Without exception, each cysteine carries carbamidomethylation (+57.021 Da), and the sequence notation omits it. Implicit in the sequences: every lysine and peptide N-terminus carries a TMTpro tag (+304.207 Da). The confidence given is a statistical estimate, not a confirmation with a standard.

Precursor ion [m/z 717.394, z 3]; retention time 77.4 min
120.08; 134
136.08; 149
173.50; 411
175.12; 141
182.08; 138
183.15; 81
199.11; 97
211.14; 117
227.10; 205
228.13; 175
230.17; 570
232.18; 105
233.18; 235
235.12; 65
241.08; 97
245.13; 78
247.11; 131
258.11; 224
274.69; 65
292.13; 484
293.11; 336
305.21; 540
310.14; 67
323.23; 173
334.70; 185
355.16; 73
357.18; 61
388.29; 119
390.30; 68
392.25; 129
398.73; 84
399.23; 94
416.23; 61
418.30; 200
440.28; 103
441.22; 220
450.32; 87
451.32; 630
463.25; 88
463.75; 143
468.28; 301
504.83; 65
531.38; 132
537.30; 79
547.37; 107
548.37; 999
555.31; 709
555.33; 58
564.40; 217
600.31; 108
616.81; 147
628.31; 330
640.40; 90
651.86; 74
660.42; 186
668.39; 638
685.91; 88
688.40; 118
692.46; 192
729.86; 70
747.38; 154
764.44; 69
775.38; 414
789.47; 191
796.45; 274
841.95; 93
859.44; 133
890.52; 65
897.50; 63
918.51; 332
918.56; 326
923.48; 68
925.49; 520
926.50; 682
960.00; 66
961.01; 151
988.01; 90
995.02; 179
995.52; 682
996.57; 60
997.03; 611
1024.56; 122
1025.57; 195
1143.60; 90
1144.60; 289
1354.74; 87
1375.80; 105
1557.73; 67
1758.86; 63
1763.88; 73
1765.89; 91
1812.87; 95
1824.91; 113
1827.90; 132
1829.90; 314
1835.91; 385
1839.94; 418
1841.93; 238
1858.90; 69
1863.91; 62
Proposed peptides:
1. YCFPFGRPEGALK 0.99
Molecular formula: C88[13C]14H154N20[15N]4O24S
Intensity explained: 21%
Precursor neutral mass: 2149.160 Da
Annotation:
mz,ion
451.32,y1
305.21,intact tag
775.38,b3
628.31,b2
918.56,y6
468.28,b1
564.40,y2
692.46,y4
747.38,a3
136.08,imm(Y)
616.81,b7^2+
120.08,imm(F)
688.40,y10^2+
600.31,a2
1375.80,y10
440.28,a1
841.95,y12^2+
729.86,b9^2+
Likely interfering peptide: LLEEEPEPLLHPK/3 at m/z 718.09, with b2 531.38, y2 548.37, b3 660.42, b4 789.47, b5 918.51, b7 1144.60, b9 1354.74

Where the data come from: Species of origin: Rattus norvegicus. Experimental condition: material: whole brain. The protease here was trypsin. Tandem mass spectra were obtained on Orbitrap Fusion by means of HCD fragmentation.